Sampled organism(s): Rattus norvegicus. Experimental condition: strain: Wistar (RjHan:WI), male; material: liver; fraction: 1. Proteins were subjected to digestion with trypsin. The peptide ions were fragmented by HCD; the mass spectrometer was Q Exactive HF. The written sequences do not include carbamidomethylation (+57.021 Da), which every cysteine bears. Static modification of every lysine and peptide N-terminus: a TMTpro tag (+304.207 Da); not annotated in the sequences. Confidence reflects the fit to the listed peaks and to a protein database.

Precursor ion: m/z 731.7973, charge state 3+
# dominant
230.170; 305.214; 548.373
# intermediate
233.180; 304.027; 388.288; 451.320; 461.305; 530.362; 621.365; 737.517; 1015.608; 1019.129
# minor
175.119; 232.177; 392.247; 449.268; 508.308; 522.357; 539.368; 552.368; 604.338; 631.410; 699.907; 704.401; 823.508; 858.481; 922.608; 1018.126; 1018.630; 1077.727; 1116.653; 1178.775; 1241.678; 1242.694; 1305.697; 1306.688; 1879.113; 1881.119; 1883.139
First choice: KYDTPKPK
Certainty: 0.99
Mods: only the fixed ones | Theoretical neutral mass: 2192.3675 Da | Mass error: +1.2 ppm | Explained intensity: 47% | Backbone bonds with an ion: 5 of 7 | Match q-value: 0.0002 | Precursor neutral mass: 2192.370 Da
Peaks accounted for:
548.37	y2+
305.21	intact tag
451.32	y1+
1015.61	b3+
737.52	b1+
530.36	y2-H2O+
508.31	b3++
1178.78	y5+
631.41	TPK internal
1077.73	y4+
1116.65	b4+
539.37	y4++
823.51	b6++